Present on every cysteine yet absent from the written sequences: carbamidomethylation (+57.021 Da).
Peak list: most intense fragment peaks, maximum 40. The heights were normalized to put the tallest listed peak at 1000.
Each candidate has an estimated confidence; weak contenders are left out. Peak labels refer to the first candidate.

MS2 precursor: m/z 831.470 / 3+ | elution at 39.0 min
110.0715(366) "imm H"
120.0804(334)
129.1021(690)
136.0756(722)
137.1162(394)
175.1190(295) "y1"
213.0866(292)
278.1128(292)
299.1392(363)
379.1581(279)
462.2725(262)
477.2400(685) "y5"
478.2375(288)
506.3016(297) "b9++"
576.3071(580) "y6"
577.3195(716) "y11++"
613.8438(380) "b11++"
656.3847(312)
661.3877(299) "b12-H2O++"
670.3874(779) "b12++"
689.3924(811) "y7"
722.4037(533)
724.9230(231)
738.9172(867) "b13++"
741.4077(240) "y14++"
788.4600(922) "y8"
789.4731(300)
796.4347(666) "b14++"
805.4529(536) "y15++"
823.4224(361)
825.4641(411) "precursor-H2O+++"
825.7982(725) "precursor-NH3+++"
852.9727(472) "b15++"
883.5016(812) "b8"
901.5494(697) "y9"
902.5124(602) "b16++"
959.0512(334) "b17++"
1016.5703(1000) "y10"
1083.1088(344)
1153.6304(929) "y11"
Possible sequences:
1. ALRDAKLDKSQIHDIVLVGGSTR (very high, 99%)
Calculated monoisotopic mass: 2491.3871 Da; Matched intensity: 71%; Bond coverage: 11 of 22; Protein's organism: Homo sapiens; Measured neutral mass: 2491.388 Da; Order not shown by the fragments: A1-D8, S10-Q11, G19-T22

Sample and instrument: The sample was obtained from Homo sapiens. Sample details: material: cell lysate; method: SILAC, Q Exactive; silac pair: MCF-10A vs MCF-7. Digest: trypsin. Method used for fragmentation: HCD.